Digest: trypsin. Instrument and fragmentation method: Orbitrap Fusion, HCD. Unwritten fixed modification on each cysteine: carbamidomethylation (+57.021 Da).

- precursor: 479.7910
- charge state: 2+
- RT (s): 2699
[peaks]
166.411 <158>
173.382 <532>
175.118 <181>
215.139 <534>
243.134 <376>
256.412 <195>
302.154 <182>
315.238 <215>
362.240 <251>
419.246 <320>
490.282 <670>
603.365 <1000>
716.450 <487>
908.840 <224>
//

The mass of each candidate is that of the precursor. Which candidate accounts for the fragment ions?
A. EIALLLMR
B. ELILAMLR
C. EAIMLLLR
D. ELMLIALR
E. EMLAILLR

Chosen: B (ELILAMLR).

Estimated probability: 99%
Assigned peaks:
m/z 175.118: y1
m/z 215.139: a2
m/z 243.134: b2
m/z 419.246: y3
m/z 490.282: y4
m/z 603.365: y5
m/z 716.450: y6